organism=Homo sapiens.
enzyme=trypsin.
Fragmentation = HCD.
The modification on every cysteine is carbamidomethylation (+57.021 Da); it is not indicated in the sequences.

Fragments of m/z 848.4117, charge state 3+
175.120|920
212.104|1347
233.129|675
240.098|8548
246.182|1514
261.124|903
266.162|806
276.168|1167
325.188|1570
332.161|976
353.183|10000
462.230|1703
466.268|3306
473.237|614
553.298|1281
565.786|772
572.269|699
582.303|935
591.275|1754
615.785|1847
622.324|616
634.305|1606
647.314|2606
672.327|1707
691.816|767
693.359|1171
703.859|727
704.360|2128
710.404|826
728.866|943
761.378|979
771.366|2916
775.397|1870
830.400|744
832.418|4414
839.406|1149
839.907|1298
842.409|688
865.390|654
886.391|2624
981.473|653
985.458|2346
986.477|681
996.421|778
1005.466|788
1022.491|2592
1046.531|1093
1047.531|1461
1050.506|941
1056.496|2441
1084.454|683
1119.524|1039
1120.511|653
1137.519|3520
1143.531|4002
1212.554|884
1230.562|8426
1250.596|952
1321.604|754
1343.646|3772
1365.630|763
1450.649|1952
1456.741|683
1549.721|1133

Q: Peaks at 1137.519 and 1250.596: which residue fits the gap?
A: They sit 113.077 apart, and that matches leucine or isoleucine (L/I) (residue mass 113.084).

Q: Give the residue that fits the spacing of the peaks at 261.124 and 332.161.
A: The distance between the peaks is 71.037, which fits the residue mass of alanine (A), 71.037.

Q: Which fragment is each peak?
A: y(1) +R 175.12, y(2) +T 276.17, y(4) +GE 462.23, y(5) +E 591.28, y(6) +L 704.36, y(7) +A 775.40, y(8) +G 832.42, y(9) +W[+3.9949] 1022.49, y(10) +D 1137.52, y(11) +I 1250.60, y(12) +D 1365.63, y(17)²⁺ 981.47, b(2) +YP 261.12, b(3) +A 332.16, b(5) +LH 582.30, b(6) +K 710.40, b(11)²⁺ 647.31, b(12)²⁺ +I 703.86, b(13)²⁺ +D 761.38, y(9)-NH3 1005.47, a(2) 233.13, precursor-H2O³⁺ 842.41

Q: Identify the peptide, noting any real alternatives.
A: YPALHKPENQDIDW[+3.9949]GALEGETR - 90%

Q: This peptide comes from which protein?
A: Plastin-2 (LCP1, P13796), residues 374 to 395.

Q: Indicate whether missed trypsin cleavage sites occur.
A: None were missed.

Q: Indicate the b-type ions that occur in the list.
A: b2, b3, b5, b6, b11, b12 and b13.